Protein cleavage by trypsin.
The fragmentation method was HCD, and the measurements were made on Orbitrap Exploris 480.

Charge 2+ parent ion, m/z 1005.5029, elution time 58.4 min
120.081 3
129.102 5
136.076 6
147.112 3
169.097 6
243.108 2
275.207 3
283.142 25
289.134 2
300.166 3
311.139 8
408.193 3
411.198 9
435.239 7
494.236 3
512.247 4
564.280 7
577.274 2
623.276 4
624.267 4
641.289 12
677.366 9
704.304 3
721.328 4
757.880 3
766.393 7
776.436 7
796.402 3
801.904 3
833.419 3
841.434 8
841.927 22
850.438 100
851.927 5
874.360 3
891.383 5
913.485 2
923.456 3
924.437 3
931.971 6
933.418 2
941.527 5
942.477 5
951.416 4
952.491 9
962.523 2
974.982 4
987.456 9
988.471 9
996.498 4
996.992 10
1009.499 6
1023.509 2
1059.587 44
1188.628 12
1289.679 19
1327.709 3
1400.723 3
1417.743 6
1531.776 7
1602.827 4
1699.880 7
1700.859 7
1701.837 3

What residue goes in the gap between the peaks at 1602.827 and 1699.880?
Gap of 97.053 observed, consistent with residue mass 97.053 for proline (P).

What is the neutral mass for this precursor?
From (m/z − 1.00728) × 2 we get 2008.991 Da.

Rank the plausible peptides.
FYPANQTEPSVVLEC[Carbamidomethyl]KK
Est. probability: 99%

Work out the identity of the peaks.
850.438 [y15^2], 1059.587 [y9], 283.142 [a2], 841.927 [y15-NH3^2], 1289.679 [y11], 1188.628 [y10], 641.289 [int PANQTE], 996.992 [parent-NH3^2], 411.198 [int PANQ], 677.366 [y5], 311.139 [b2], 841.434 [y15-H2O^2], 435.239 [y3], 1531.776 [y13], 776.436 [y6], 766.393 [y13^2], 1699.880 [y15], 564.280 [y4], 136.076 [Y immonium], 931.971 [y16^2], 169.097 [int PA], 1417.743 [y12], 129.102 [y1-H2O], 512.247 [int PANQT], 996.498 [parent-H2O^2], 721.328 [b6], 951.416 [b8], 1602.827 [y14], 120.081 [F immonium], 1400.723 [y12-NH3], 923.456 [b16-H2O^2], 801.904 [y14^2], 275.207 [y2], 147.112 [y1], 408.193 [b3], 757.880 [y13-NH3^2], 704.304 [b6-NH3], 243.108 [int NQ], 289.134 [int C[Carbamidomethyl]K], 933.418 [b8-H2O], 962.523 [y8]

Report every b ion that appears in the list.
b2, b3, b6 and b8.

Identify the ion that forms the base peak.
The peak at m/z 850.438 is y15^2: the last 15 residues (PANQTEPSVVLECKK), charge 2+.

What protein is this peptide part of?
DUF4468 domain-containing protein (HMPREF2531_05644, A0A139KM84, Bacteroides intestinalis), residues 336 to 352; the same sequence is also encoded elsewhere (other genes: 4).

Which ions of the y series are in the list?
y1, y2, y3, y4, y5, y6, y8, y9, y10, y11, y12, y13, y14, y15 and y16.